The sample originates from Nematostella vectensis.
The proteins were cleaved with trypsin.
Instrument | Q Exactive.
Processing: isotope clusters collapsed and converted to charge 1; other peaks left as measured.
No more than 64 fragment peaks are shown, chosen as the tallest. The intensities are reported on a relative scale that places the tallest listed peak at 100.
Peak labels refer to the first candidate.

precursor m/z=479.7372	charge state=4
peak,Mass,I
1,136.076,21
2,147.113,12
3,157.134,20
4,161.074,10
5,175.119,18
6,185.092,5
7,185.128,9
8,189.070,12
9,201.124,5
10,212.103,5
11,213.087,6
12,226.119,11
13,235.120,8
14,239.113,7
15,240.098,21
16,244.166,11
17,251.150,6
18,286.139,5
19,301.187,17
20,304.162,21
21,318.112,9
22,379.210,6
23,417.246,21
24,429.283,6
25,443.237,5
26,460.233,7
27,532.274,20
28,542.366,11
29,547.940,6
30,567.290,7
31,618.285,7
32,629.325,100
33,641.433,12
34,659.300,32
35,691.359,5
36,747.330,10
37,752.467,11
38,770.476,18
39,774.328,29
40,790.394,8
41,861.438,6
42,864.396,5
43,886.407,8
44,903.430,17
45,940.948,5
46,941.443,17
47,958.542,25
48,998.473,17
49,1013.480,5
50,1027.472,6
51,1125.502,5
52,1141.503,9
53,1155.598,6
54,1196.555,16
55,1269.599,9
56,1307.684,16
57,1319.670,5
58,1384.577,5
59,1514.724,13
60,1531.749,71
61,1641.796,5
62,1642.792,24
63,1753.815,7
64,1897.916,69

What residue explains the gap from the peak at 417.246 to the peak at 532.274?
The gap equals 115.028 and corresponds to aspartate (D), which has a residue mass of 115.027.

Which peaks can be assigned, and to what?
y1: 175.119
y2: 304.162
y3: 417.246
y4: 532.274
y5: 629.325
y6^2: 379.210
y10: 1319.670
y12: 1531.749
y12-17: 1514.724
y13-18: 1641.796
y13-17: 1642.792
b2-18: 239.113
b2-17: 240.098
b7-18: 864.396
b9-18: 1141.503
b10-18: 1269.599
int(PD-28): 185.092
int(PD): 213.087
int(QP): 226.119
immonium Y: 136.076

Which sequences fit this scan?
1. QQQPDREYNKPDLER (confidence 0.99)

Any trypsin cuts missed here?
1; cleavage was missed after R6.

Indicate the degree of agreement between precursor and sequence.
The computed m/z is 479.7369; the error is therefore +0.7 ppm.

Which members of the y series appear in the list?
y1, y2, y3, y4, y5, y6, y10 and y12.

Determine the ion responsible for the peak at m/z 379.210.
Peak m/z 379.210 -> y6^2: the last 6 residues (KPDLER), charge 2+.